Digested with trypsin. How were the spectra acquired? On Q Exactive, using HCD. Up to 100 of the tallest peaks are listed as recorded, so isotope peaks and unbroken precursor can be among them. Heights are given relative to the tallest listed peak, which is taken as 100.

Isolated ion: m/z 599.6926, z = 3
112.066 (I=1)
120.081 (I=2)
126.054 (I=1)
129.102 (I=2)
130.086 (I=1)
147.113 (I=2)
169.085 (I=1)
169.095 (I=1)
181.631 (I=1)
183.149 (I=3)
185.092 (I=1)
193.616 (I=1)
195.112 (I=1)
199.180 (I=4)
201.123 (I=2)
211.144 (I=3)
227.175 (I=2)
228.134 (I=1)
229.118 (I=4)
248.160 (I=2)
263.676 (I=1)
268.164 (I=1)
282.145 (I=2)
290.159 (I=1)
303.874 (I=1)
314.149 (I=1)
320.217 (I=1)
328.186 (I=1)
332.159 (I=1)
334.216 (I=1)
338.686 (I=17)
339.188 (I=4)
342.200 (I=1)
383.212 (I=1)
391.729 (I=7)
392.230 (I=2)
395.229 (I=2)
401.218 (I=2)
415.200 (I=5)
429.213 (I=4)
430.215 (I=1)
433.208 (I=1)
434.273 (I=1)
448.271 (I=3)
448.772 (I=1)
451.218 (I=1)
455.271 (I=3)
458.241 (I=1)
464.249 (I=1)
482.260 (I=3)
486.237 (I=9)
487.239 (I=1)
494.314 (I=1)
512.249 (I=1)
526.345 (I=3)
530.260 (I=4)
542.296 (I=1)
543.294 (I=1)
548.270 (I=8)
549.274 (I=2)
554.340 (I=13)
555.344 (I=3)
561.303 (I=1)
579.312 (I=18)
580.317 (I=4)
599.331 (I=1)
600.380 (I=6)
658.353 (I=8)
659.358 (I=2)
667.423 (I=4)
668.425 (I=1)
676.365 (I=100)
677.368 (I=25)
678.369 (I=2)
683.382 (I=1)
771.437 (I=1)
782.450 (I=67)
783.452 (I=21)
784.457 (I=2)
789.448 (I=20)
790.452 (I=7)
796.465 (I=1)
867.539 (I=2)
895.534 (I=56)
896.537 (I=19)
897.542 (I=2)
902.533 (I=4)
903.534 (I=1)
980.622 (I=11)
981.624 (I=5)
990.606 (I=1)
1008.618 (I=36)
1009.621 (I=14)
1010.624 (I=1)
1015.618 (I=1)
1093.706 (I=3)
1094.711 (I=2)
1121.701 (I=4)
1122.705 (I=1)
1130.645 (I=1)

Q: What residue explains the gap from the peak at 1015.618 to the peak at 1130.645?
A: Gap 115.027: aspartate (D), residue mass 115.027.

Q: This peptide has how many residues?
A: 16 residues.

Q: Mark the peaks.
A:
147.113,y1 +K
248.160,y2 +T
395.229,y3 +F
482.260,y4 +S
579.312,y5 +P
290.159,y5(2+)
676.365,y6 +P
338.686,y6(2+)
789.448,y7 +I
902.533,y8 +I
1015.618,y9 +L
1130.645,y10 +D
455.271,b4
554.340,b5 +V
667.423,b6 +L
334.216,b6(2+)
782.450,b7 +D
391.729,b7(2+)
895.534,b8 +L
448.271,b8(2+)
1008.618,b9 +I
1121.701,b10 +I
129.102,y1-18
130.086,y1-17
464.249,y4-18
561.303,y5-18
658.353,y6-18
771.437,y7-18
383.212,b7-17(2+)
990.606,b9-18
526.345,a5
867.539,a8
980.622,a9
1093.706,a10
183.149,internal IP-28
185.092,internal PS
195.112,internal PP
199.180,internal LI-28
201.123,internal LD-28
211.144,internal IP
227.175,internal LI
228.134,internal IN
229.118,internal LD
282.145,internal PPS
314.149,internal PSF-18
328.186,internal VLD
332.159,internal PSF
342.200,internal LDL
429.213,internal PPSF
433.208,internal PSFT
530.260,internal PPSFT
120.081,immonium F
339.188,y6(2+) M+1
392.230,b7(2+) M+1
430.215,internal PPSF M+1
448.772,b8(2+) M+1
555.344,b5 M+1
580.317,y5 M+1
659.358,y6-18 M+1
668.425,b6 M+1
677.368,y6 M+1
678.369,y6 M+2
783.452,b7 M+1
784.457,b7 M+2
790.452,y7 M+1
896.537,b8 M+1
897.542,b8 M+2
903.534,y8 M+1
981.624,a9 M+1
1009.621,b9 M+1
1010.624,b9 M+2
1094.711,a10 M+1
1122.705,b10 M+1

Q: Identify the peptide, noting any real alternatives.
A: ARINVLDLIIPPSFTK
Certainty: near certain

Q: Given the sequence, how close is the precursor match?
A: m/z (calc) = 599.6926; error = 0.0 ppm.

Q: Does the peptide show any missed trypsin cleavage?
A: The number of missed sites is 1: after R2.

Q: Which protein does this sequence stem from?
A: Titin (TTN, Q8WZ42), residues 5591 to 5606.

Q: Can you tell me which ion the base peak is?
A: Assignment for m/z 676.365: y6, i.e. the last 6 residues (PPSFTK), charge 1+.